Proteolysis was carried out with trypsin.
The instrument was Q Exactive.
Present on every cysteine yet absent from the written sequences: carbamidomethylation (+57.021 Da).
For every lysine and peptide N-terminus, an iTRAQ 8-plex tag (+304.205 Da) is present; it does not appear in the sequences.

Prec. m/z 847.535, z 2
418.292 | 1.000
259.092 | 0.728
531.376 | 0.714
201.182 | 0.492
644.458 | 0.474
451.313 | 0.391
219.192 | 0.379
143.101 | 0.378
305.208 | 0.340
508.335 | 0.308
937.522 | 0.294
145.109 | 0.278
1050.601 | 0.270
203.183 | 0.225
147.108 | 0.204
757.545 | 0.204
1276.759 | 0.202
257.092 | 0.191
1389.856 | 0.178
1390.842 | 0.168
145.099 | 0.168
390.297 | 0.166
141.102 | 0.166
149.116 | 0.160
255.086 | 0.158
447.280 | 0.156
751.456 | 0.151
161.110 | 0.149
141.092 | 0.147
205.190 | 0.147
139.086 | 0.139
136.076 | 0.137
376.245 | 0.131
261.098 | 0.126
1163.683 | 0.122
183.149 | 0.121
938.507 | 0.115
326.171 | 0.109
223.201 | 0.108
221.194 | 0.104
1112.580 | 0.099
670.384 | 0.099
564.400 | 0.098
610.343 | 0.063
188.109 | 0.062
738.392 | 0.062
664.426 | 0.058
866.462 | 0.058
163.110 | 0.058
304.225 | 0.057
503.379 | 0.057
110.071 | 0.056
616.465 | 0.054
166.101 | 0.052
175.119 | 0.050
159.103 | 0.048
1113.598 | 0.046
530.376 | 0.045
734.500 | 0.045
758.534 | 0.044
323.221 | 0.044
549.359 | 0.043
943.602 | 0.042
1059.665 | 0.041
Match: ILIIGESGVGK 99%
PTMs: only the fixed ones | Formula: C63[13C]14H136N18[15N]2O21 | Explained intensity: 42% | Order taken from the database: G5-E6, G8-V9
Fragment matches:
- y1, 451.313
- y2, 508.335
- y4, 664.426
- y5, 751.456
- y7, 937.522
- y8, 1050.601
- y9, 1163.683
- y10, 1276.759
- b1, 418.292
- b2, 531.376
- b3, 644.458
- b4, 757.545
- b6, 943.602
- a1, 390.297
- a2, 503.379
- a3, 616.465
- whole tag, 305.208